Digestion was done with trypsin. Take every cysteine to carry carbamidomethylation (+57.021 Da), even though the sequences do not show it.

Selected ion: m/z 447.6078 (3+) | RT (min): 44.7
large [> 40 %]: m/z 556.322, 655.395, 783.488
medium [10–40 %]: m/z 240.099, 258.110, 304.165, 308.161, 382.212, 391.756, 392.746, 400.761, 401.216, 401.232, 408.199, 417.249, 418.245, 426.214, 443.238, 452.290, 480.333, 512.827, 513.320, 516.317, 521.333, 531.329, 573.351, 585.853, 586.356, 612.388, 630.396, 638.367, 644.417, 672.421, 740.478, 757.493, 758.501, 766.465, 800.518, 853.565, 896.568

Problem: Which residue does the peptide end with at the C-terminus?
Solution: That is arginine (R).

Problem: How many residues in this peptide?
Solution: The peptide is 11 residues long.

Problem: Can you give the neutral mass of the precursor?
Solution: Mass (neutral) 1339.802 Da, computed as (m/z − 1.00728) × 3.

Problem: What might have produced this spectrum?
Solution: GLEQLKVIRER (secure, 99%)

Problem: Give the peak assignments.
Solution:
mz,ion
240.099,internal EQ-H2O
258.110,internal EQ
304.165,y2
391.756,y6-H2O(2+)
400.761,y6(2+)
443.238,y3-NH3
512.827,y8-NH3(2+)
521.333,y8(2+)
556.322,y4-NH3
573.351,y4
585.853,y9(2+)
586.356,y9(2+) isotope
655.395,y5-NH3
672.421,y5
783.488,y6-NH3
800.518,y6
896.568,y7-NH3